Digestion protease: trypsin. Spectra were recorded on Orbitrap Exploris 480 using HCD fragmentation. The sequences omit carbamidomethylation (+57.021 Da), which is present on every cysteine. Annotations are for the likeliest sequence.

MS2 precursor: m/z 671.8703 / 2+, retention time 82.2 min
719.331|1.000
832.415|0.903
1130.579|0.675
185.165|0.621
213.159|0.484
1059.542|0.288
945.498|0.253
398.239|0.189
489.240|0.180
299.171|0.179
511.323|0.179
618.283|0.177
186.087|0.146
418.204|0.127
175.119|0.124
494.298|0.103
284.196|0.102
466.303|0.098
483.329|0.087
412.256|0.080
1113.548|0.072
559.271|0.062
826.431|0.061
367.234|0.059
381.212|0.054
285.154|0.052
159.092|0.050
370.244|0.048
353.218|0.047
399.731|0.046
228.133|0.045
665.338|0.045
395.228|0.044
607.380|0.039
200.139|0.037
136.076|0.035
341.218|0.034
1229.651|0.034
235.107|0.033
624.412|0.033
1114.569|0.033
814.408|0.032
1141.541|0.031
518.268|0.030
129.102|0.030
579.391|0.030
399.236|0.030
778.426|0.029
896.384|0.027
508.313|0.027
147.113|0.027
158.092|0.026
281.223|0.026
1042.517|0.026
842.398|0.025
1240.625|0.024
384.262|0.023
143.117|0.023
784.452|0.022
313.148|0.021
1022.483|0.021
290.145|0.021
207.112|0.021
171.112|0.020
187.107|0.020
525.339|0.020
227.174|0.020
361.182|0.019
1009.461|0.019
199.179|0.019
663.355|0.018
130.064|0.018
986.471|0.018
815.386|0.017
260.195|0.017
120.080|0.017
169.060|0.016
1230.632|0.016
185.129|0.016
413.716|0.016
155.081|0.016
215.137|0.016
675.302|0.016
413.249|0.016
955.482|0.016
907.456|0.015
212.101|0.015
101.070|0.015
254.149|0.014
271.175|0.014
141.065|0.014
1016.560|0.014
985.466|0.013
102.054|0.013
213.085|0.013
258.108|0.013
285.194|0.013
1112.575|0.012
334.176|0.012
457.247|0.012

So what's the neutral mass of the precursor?
By the relation M = (m/z − 1.00728) × 2, M is 1341.726 Da.

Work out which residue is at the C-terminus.
Arginine (R).

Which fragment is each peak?
| m/z | ion |
|---|---|
| 175.119 | y1 |
| 290.145 | y2 |
| 361.182 | y3 |
| 418.204 | y4 |
| 489.240 | y5 |
| 618.283 | y6 |
| 719.331 | y7 |
| 832.415 | y8 |
| 945.498 | y9 |
| 1059.542 | y10 |
| 1130.579 | y11 |
| 1229.651 | y12 |
| 213.159 | b2 |
| 284.196 | b3 |
| 398.239 | b4 |
| 511.323 | b5 |
| 624.412 | b6 |
| 158.092 | y1-NH3 |
| 814.408 | y8-H2O |
| 815.386 | y8-NH3 |
| 1042.517 | y10-NH3 |
| 1112.575 | y11-H2O |
| 1113.548 | y11-NH3 |
| 381.212 | b4-NH3 |
| 494.298 | b5-NH3 |
| 607.380 | b6-NH3 |
| 185.165 | a2 |
| 370.244 | a4 |
| 483.329 | a5 |
| 663.355 | parent-NH3 2+ |
| 143.117 | VA-CO internal |
| 171.112 | VA internal |
| 186.087 | AN internal |
| 199.179 | LI-CO internal |
| 200.139 | NL-CO internal |
| 215.137 | IT internal |
| 227.174 | LI internal |
| 228.133 | NL internal |
| 258.108 | EAG internal |
| 285.154 | VAN internal |
| 299.171 | ANL internal |
| 341.218 | NLI internal |
| 412.256 | ANLI internal |
| 102.054 | Imm-E |

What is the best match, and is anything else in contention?
LVANLITEAGADR
How sure: 0.99

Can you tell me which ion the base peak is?
The ion observed at m/z 719.331 is y7. It represents the last 7 residues (TEAGADR), charge 1+.

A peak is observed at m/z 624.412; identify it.
Ion: b6. m/z: 624.412. Corresponds to the first 6 residues (LVANLI), charge 1+.

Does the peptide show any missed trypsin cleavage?
No, none.